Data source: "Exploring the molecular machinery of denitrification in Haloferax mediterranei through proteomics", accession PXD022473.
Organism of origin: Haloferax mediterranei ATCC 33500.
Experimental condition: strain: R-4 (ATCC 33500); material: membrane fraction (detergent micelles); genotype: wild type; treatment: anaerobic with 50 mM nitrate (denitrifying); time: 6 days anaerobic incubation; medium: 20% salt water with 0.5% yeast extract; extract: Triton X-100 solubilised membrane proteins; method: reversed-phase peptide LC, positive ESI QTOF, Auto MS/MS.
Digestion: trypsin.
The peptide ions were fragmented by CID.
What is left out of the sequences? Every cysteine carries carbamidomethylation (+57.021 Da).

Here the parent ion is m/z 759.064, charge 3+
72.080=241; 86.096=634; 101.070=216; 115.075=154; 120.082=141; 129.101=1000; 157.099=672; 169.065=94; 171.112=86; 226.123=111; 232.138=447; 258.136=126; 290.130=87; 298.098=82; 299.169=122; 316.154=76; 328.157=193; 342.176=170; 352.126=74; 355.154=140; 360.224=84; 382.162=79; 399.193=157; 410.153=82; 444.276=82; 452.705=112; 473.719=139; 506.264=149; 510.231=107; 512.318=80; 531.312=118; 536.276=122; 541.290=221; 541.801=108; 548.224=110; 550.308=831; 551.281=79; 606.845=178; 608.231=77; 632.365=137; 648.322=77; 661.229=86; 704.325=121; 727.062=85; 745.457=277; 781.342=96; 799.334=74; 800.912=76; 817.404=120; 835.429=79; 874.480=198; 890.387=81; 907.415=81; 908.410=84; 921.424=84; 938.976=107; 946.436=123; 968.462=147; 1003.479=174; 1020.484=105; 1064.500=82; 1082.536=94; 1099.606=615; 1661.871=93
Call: (+43.01)-IGQGESTTFVLPQELTSLVGR (confidence 40%); else something else (confidence 60%)
Neutral mass: 2274.170 Da
Explained peaks:
  72.080 imm V
  86.096 imm L/I
  101.070 imm Q
  120.082 imm F
  129.101 a1
  157.099 b1
  232.138 y2
  342.176 b3
  360.224 int(FVL)
  399.193 b4
  510.231 b5-H2O
  541.801 y10-NH3^2+
  550.308 y10^2+
  606.845 y11^2+
  632.365 y6
  745.457 y7
  874.480 y16^2+
  946.436 b9-H2O
  1099.606 y10